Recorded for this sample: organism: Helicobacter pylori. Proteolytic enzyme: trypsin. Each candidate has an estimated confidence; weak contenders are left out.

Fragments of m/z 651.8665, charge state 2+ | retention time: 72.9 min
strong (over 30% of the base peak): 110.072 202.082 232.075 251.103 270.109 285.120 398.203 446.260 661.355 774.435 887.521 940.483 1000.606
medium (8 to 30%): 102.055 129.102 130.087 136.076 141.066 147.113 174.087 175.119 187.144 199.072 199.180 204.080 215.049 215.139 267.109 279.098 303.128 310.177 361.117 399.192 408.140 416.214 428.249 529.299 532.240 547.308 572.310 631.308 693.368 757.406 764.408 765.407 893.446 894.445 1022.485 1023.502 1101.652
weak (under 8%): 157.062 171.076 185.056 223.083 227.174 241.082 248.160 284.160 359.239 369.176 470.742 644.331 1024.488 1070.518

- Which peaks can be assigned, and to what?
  {"129.10": "y1-H2O", "130.09": "y1-NH3", "147.11": "y1", "174.09": "a2", "185.06": "b2-NH3", "187.14": "internal TL-CO", "199.18": "internal LI-CO", "202.08": "b2", "215.14": "internal TL", "227.17": "internal LI", "248.16": "y2", "285.12": "b3-H2O", "303.13": "b3", "398.20": "b4-H2O", "399.19": "b4-NH3", "416.21": "b4", "428.25": "y4-H2O", "446.26": "y4", "529.30": "b5", "547.31": "y5", "644.33": "y6-NH3", "661.36": "y6", "757.41": "y7-NH3", "774.44": "y7", "887.52": "y8", "1000.61": "y9", "1101.65": "y10"}

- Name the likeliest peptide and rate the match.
  #1 NSTLILNTPTTK (0.99)
Likely also present: DYEEAGNYAIR [z=2] - y1 175.12, b2 279.10, y3 359.24, b3 408.14, y6 693.37, y7 764.41, y8 893.45, y9 1022.49